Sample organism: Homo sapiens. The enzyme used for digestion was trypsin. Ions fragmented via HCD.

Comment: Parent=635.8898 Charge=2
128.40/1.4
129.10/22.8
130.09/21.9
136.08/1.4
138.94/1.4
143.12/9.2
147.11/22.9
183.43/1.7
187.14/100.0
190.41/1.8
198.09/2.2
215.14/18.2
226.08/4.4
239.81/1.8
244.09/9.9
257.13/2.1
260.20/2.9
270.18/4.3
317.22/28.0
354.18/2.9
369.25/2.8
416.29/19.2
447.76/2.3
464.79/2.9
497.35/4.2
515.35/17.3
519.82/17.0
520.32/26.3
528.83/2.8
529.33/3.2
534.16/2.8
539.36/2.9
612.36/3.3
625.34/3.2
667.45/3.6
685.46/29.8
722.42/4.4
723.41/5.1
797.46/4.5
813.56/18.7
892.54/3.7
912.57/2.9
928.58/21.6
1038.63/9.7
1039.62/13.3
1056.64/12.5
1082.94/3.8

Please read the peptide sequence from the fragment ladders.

The precursor is at m/z 635.8898, its charge is 2+, and its neutral mass is 1269.765 Da.

From the C-terminus, the y series, with water plus one proton (19.018) as its origin:
y1 147.11: +128.09 = K
y2 260.20: +113.09 = L/I
y3 317.22: +57.02 = G
y4 416.29: +99.07 = V
y5 515.35: +99.06 = V
y7 685.46: +170.11 = tentatively A + V, or G + L/I, order unknown
y8 813.56: +128.10 = K
y9 928.58: +115.02 = D
y10 1056.64: +128.06 = Q
Between the last y ion and the whole peptide (MH+): 214.13 = tentatively L/I + T, order unknown

So far the sequence reads {214.13}QDK{170.11}VVGLK, with masses in place of the unread parts. Each L may be isoleucine.

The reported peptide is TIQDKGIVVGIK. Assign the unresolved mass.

Gap 214.13 -> TI (214.132)
Gap 170.11 -> GI (170.106)
Its calculated mass is 1269.766 Da, and the precursor gives 1269.765.

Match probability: 0.99
Identified fragments:
| m/z | ion |
|---|---|
| 129.10 | y1-H2O |
| 130.09 | y1-NH3 |
| 147.11 | y1 |
| 187.14 | a2 |
| 215.14 | b2 |
| 244.09 | internal QD |
| 260.20 | y2 |
| 270.18 | internal GIV |
| 317.22 | y3 |
| 369.25 | internal GIVV |
| 416.29 | y4 |
| 464.79 | y9++ |
| 515.35 | y5 |
| 519.82 | y10-H2O++ |
| 528.83 | y10++ |
| 529.33 | y10++ M+1 |
| 685.46 | y7 |
| 813.56 | y8 |
| 928.58 | y9 |
| 1038.63 | y10-H2O |
| 1039.62 | y10-NH3 |
| 1056.64 | y10 |